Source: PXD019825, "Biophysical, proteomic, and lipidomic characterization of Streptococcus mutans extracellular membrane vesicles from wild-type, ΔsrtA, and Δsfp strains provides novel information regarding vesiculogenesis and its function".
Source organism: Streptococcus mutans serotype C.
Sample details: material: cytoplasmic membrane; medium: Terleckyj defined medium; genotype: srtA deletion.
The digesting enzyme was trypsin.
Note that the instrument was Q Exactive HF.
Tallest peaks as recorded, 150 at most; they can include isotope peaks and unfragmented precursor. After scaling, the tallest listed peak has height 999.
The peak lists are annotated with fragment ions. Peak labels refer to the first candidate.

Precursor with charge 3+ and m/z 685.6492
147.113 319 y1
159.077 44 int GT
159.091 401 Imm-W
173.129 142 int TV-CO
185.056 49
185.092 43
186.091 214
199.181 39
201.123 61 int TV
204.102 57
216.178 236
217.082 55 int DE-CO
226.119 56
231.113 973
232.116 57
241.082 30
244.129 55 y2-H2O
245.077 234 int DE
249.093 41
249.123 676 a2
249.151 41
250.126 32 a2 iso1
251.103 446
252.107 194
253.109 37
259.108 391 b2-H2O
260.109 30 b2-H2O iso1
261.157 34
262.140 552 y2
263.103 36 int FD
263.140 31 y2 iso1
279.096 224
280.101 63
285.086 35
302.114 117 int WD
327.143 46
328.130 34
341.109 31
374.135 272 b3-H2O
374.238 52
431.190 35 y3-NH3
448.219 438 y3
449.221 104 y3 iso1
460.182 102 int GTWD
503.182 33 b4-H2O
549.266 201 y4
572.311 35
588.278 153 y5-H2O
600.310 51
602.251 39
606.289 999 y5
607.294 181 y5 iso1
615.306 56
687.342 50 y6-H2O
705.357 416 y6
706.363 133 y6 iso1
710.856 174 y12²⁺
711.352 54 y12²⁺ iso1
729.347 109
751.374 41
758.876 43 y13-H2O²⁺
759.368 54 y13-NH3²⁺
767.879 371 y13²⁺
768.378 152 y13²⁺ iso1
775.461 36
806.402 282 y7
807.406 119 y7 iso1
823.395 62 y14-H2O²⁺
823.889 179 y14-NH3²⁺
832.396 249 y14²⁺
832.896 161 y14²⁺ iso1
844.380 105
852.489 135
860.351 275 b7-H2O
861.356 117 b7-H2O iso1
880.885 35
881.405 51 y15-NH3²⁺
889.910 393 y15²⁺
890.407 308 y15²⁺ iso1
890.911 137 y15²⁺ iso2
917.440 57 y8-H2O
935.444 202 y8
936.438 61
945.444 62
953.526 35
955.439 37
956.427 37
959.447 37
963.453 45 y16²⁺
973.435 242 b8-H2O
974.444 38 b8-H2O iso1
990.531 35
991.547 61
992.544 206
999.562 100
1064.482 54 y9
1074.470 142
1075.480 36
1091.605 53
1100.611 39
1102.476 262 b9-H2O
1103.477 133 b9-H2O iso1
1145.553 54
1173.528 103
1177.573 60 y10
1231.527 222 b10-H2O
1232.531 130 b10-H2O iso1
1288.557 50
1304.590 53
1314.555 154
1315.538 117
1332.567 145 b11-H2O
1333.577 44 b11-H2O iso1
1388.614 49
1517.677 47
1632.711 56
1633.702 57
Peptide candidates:
1) EFDENSRLEETVGTWDK	99%
Theoretical neutral mass: 2053.9229 Da
Intensity explained: 67%
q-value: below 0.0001
Measured neutral mass: 2053.926 Da